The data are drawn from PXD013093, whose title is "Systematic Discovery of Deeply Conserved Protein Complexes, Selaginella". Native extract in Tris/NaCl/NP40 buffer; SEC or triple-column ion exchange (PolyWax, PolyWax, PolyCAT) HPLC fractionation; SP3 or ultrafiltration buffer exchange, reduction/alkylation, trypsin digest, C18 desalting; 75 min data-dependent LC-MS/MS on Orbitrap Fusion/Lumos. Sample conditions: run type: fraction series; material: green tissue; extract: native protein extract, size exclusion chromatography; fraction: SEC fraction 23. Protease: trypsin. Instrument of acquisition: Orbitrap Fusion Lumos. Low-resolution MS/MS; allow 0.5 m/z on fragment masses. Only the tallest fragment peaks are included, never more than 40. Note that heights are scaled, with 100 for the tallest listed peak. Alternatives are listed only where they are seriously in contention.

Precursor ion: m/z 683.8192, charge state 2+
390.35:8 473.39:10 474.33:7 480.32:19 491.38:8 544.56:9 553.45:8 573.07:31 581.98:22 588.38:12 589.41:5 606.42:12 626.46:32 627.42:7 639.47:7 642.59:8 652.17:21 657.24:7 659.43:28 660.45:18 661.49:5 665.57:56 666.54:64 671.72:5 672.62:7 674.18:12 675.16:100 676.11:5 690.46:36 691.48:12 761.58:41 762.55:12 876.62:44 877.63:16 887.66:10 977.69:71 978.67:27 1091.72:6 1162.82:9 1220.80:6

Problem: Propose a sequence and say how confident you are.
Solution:
1) GFGQTDAPLGM(ox)EK, 99%

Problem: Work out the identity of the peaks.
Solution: b4+ (390.35), b5-H2O+ (473.39), y4+ (480.32), b5+ (491.38), y10-H2O++ (544.56), y10++ (553.45), y11-H2O++ (573.07), y11++ (581.98), b6-H2O+ (588.38), b6+ (606.42), b7-H2O+ (659.43), y6-H2O+ (672.62), parent-H2O++ (675.16), y6+ (690.46), y6+ 13C (691.48), y7+ (761.58), y7+ 13C (762.55), y8+ (876.62), y8+ 13C (877.63), b9+ (887.66), y9+ (977.69), y9+ 13C (978.67), b11+ (1091.72), y11+ (1162.82), b12+ (1220.80)

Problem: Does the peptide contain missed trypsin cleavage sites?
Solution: There are none.

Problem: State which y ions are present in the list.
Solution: y4, y6, y7, y8, y9, y10 and y11.

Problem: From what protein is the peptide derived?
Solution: soluble epoxide hydrolase (SELMODRAFT_111571, D8S8R8), residues 66 to 78.